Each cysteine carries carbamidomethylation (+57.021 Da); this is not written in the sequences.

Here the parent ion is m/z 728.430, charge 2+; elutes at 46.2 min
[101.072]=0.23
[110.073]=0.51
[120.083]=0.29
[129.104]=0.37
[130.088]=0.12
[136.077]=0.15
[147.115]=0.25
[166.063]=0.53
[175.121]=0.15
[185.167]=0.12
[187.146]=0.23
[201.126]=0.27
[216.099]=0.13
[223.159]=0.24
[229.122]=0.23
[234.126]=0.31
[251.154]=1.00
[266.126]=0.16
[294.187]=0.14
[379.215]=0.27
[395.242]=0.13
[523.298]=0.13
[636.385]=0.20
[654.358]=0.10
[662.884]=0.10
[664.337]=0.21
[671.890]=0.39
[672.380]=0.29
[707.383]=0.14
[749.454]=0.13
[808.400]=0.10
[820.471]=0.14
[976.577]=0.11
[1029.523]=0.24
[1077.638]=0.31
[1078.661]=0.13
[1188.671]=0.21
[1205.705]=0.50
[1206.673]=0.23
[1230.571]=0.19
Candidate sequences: {"IHQTNLILQTFK": "99%"}
Mods: none; Chemical formula: C67H110N18O18; Cleavages seen: 9 of 11; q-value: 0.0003; Protein match: Programmed cell death protein 10 (PDCD10, Q9BUL8); Position in protein: 198-209; Taxon: Homo sapiens; Specificity: one end was not made by the enzyme
Peak labels: 251.154 -> b2, 110.073 -> immonium H, 1205.705 -> y10, 671.890 -> y11++, 129.104 -> y1-H2O, 1077.638 -> y9, 120.083 -> immonium F, 379.215 -> b3, 147.115 -> y1, 223.159 -> a2, 101.072 -> immonium Q, 1188.671 -> y10-NH3, 636.385 -> y5, 266.126 -> internal HQ, 294.187 -> y2, 820.471 -> b7, 707.383 -> b6, 523.298 -> y4, 216.099 -> internal TN, 749.454 -> y6, 130.088 -> y1-NH3, 976.577 -> y8, 662.884 -> y11-H2O++

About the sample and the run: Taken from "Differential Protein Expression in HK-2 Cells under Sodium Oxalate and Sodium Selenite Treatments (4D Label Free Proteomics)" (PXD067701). Organism of origin: Homo sapiens. Conditions of this sample: strain: HK-2; material: cells. Cleaved with trypsin. MS/MS on Q Exactive, fragmentation by HCD.